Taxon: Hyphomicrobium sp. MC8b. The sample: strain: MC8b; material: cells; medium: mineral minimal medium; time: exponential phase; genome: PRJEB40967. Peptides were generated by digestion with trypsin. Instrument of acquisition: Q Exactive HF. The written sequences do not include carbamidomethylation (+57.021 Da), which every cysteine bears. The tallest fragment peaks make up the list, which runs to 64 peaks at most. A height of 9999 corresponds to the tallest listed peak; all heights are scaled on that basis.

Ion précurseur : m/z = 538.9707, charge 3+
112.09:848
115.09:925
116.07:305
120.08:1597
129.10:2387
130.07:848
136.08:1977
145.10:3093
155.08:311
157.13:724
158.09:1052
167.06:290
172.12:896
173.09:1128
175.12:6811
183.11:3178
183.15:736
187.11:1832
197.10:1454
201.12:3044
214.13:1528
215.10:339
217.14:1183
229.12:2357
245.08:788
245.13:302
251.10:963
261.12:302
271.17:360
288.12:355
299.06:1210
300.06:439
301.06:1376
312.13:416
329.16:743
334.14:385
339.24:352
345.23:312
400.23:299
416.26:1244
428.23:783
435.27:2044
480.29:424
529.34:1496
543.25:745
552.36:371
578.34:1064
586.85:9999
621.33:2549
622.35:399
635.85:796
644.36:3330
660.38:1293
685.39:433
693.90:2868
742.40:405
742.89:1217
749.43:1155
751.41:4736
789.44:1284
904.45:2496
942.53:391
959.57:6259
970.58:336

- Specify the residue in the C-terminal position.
  R (arginine).

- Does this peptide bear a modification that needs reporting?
  No modifications to list.

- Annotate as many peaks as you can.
  y10++ at 586.85 | y1+ at 175.12 | y8+ at 959.57 | y13++ at 751.41 | y11++ at 644.36 | a2+ at 201.12 | y12++ at 693.90 | y5+ at 621.33 | b2+ at 229.12 | y3+ at 435.27 | internal DV-CO at 187.11 | F immonium at 120.08 | internal GR at 214.13 | y13-NH3++ at 742.89 | y6+ at 749.43 | y10-NH3++ at 578.34 | y1-NH3+ at 158.09 | R-NH3 immonium at 112.09 | y11-NH3++ at 635.85 | internal VDGR at 428.23 | internal DGR at 329.16 | y12-NH3++ at 685.39 | y8++ at 480.29 | y13-H2O++ at 742.40 | y8-NH3+ at 942.53 | internal GEF at 334.14 | y2-NH3+ at 271.17 | internal PLK at 339.24 | internal DV at 215.10

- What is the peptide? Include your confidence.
    LDVDGRPLKGEFLR | very high, 99%

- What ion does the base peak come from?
  m/z 586.85 is assigned as y10++, that is, the last 10 residues (GRPLKGEFLR), charge 2+.

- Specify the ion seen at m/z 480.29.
  m/z: 480.29 | Ion: y8++ | Description: the last 8 residues (PLKGEFLR), charge 2+

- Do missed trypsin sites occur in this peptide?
  n = 1; after K9.

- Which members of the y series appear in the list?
  y1, y3, y5, y6, y8, y10, y11, y12 and y13.